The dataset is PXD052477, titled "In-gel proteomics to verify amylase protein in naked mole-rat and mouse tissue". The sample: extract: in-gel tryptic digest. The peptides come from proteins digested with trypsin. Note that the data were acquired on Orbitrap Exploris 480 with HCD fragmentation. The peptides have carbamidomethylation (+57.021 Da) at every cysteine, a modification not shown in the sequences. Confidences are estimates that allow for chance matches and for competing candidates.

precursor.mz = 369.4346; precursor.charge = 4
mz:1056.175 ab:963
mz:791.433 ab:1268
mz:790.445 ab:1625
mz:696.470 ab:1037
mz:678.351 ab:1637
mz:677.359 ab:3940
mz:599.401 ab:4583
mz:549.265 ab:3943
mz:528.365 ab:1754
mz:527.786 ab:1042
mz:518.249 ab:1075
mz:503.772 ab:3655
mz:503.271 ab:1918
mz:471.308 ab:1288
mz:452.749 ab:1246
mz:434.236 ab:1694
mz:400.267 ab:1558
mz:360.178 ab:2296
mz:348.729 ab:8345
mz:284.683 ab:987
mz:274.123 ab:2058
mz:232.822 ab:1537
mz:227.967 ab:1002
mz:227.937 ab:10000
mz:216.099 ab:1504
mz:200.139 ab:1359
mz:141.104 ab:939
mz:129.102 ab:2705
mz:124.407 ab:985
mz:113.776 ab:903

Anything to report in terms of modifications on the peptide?
Yes, modified as follows: oxidation on M3.

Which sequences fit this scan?
ICM[+15.9949]NEDPAKRPK
Est. probability: 99%
Also possible: none found

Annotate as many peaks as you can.
  348.73 y6²⁺
  599.40 y5
  129.10 y1-H2O
  274.12 b2
  528.37 y4
  400.27 y3
  232.82 y6³⁺
  527.79 y9²⁺

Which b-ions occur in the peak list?
b2.

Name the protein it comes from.
Scaffold protein ILK (Ilk, O55222, Mus musculus), residues 427 to 438 (other genes whose proteins hold it: 1).

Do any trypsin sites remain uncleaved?
After K9; 1 in total.